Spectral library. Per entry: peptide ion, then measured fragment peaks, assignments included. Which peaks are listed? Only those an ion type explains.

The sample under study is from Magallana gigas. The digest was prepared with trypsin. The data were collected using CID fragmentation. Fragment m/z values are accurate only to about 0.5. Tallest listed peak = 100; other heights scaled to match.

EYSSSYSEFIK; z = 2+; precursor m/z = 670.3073
275.2; 12 = b(2)-H2O+
362.2; 25 = b(3)-H2O+
449.2; 16 = b(4)-H2O+
518.2; 27 = y(4)-H2O+
524.3; 34 = y(9)++
536.4; 38 = y(4)+
606.4; 14 = y(5)-NH3+
623.3; 100 = y(5)+
661.2; 90 = precursor-H2O++
786.4; 88 = y(6)+
873.5; 52 = y(7)+
960.5; 36 = y(8)+
1047.4; 67 = y(9)+
1062.3; 29 = b(9)-H2O+
Confidence: very high